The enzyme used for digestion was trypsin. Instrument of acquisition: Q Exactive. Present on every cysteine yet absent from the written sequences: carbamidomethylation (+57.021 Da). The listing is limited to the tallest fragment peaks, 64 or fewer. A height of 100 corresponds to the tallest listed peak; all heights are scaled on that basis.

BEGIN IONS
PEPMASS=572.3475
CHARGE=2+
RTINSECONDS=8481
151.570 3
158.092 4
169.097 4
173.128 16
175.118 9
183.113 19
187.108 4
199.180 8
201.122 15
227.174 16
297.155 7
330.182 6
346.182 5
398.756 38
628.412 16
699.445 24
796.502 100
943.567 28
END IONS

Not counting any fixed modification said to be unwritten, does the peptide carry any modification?
Modifications to report: none.

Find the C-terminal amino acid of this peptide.
Arginine, symbol R.

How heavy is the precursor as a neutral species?
Taking the proton mass 1.00728 off the m/z and then multiplying by 2 gives 1142.680 Da.

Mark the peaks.
y(7) = 796.502, y(7)^2 = 398.756, y(8) = 943.567, y(6) = 699.445, b(2)-18 = 183.113, a(2) = 173.128, y(5) = 628.412, int LI = 227.174, b(2) = 201.122, y(1) = 175.118, int LI-28 = 199.180, int PAQ = 297.155, b(3)-18 = 330.182, y(1)-17 = 158.092, int PA = 169.097

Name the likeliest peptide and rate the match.
VTFPAQLIVR [very high]